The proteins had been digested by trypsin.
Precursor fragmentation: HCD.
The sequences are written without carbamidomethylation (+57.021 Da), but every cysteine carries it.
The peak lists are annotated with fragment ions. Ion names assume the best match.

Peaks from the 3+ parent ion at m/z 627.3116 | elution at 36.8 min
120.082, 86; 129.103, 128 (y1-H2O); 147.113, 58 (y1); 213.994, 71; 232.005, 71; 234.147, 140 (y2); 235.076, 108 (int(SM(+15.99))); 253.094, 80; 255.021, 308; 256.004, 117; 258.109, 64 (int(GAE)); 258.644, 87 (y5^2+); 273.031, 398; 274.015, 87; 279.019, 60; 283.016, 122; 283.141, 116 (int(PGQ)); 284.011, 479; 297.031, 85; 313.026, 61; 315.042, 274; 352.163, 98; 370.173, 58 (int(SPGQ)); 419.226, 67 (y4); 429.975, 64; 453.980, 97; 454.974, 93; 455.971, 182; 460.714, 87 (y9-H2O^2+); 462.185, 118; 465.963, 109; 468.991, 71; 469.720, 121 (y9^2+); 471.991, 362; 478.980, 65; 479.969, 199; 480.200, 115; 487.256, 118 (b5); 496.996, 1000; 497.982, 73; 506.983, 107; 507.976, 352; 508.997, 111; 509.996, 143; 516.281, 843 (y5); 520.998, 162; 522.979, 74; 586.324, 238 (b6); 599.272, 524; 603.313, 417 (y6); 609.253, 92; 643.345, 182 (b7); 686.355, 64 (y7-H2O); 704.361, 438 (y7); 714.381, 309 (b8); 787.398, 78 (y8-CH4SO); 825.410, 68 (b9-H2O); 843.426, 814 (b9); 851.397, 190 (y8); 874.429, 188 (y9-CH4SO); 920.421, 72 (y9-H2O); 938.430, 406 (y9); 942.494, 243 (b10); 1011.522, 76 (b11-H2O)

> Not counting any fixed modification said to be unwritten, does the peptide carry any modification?
Yes, namely oxidation on M12.

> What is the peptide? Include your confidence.
1) KSEAAVGAEVSM(+15.99)TSPGQSK: very high

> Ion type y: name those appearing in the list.
y1, y2, y4, y5, y6, y7, y8 and y9.

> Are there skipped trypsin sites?
1 skipped, after K1.

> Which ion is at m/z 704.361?
The peak at m/z 704.361 is the ion y7, which here means the last 7 residues (TSPGQSK), charge 1+.